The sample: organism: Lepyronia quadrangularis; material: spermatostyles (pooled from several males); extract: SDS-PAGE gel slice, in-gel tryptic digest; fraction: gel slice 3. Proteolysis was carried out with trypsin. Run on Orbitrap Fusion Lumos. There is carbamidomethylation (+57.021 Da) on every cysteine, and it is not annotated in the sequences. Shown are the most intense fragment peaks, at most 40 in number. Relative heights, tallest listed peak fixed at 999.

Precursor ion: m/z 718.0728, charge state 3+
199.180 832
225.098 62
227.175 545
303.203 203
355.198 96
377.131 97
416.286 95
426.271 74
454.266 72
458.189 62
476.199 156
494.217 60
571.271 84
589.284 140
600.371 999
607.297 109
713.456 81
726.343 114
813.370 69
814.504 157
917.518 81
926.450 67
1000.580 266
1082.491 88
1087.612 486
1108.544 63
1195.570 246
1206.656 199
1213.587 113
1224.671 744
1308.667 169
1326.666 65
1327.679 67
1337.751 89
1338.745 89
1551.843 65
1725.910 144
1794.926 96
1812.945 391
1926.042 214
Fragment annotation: 303.203: y3, 416.286: y4, 600.371: y6, 713.456: y7, 814.504: y8, 1000.580: y9, 1087.612: y10, 1224.671: y11, 1337.751: y12, 1551.843: y14, 1725.910: y16, 1812.945: y17, 1926.042: y18, 227.175: b2, 1206.656: y11-H2O, 1794.926: y17-H2O, 199.180: a2, 225.098: HS internal, 355.198: PSIG internal, 377.131: SSSD internal, 454.266: PSIGV internal, 1338.745: y12 M+1
Proposed peptides:
- LLISSSDVIHSWTIPSIGVK	secure, 99%
Chemical formula: C99H162N24O29
Calculated monoisotopic mass: 2151.1940 Da
Mass error: +1.2 ppm
Explained intensity: 77%
Cleavages seen: 13 of 19
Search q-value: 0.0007
Protein match: Cytochrome c oxidase subunit 2 (COII, D8WYI2)
Neutral mass: 2151.197 Da
Residues the ladder does not order: D7-V8, P15-S16, G18-K20